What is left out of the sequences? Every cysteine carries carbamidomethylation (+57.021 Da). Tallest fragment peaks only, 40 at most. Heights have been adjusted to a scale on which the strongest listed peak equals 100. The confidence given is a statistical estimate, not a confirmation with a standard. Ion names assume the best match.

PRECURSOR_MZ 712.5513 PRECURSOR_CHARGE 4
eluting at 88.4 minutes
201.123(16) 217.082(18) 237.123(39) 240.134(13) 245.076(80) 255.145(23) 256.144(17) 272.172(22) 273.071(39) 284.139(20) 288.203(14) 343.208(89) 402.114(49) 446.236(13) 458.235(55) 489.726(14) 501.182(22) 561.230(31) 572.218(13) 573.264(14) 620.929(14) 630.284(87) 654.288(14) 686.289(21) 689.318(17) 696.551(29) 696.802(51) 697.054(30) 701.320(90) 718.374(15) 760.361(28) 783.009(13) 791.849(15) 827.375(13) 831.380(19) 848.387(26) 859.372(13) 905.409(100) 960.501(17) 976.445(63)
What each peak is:
mz,ion
905.409,y9
701.320,y7
343.208,y3
630.284,y6
245.076,int(DE)
976.445,y10
458.235,y4
696.802,parent-CH4SO++++ iso1
697.054,parent-CH4SO++++ iso2
696.551,parent-CH4SO++++
848.387,y8
255.145,y2-NH3
272.172,y2
217.082,int(DE-CO)
573.264,y5
Putative IDs:
#1 DDEVAALVIDNGS(ph)GM(ox)CKAGFAGDDAPR, probability 90%
Chemical formula: C113H180N33O47PS2

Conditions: Species in the dataset: Homo sapiens and Doryteuthis pealeii. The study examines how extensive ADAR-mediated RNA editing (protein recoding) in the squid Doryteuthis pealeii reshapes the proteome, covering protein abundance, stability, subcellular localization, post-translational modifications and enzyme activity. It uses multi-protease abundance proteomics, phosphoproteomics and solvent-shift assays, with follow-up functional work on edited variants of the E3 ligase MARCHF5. Multi-protease digestion for abundance proteomics, phosphopeptide enrichment, and solvent-shift protein stability assays; LC-MS/MS on an Orbitrap Exploris 480. Cleavage enzyme: trypsin. Precursors were fragmented using HCD; instrument: Orbitrap Exploris 480.